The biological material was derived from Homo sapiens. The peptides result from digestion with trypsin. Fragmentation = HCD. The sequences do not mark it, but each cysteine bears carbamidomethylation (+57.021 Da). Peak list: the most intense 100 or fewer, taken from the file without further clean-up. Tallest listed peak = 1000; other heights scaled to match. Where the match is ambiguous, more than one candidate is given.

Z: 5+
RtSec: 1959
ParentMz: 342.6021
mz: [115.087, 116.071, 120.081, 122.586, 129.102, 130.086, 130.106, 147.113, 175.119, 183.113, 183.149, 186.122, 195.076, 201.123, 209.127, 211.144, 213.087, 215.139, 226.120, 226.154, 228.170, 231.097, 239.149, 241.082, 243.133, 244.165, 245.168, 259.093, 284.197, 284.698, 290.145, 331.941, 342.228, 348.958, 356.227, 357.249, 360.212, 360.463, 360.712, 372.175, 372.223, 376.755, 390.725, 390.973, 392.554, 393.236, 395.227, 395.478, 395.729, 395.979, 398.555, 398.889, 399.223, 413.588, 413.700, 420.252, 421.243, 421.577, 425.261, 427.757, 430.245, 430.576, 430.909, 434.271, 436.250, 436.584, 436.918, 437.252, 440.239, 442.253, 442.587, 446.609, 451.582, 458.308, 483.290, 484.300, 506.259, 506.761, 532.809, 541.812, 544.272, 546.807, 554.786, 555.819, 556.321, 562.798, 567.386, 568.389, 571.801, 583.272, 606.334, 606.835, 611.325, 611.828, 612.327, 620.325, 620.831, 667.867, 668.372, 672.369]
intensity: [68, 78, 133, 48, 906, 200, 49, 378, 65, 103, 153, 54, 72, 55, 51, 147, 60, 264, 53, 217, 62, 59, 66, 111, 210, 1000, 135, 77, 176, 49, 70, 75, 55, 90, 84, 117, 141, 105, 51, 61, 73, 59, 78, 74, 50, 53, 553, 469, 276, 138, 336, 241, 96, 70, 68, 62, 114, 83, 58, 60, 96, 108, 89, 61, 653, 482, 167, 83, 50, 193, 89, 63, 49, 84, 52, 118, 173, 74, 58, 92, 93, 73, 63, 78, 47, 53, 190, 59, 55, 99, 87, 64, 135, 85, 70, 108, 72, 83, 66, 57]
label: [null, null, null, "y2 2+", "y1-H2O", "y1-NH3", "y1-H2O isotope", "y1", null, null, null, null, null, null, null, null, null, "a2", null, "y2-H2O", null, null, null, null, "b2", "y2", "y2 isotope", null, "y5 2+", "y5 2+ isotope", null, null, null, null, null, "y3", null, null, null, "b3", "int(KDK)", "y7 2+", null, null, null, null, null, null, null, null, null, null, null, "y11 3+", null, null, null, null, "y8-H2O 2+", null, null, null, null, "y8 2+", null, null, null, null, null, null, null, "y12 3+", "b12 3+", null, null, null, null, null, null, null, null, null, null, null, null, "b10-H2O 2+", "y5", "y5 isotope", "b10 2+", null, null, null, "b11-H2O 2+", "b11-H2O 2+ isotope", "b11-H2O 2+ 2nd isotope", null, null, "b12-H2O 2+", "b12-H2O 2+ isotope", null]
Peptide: LEEVKDKDGKPLLPK
Match probability: 0.99
Also possible: none in contention
Modifications: none
Molecular formula: C77H133N19O24
Theoretical neutral mass: 1707.9771 Da
Mass error: -1.7 ppm
Matched intensity: 38%
Protein match: Calpastatin (CAST, P20810)
Position in protein: 483-497
Species: Homo sapiens
Measured neutral mass: 1707.974 Da
Order not shown by the fragments: L1-E2, K5-K7, G9-K10, P11-L12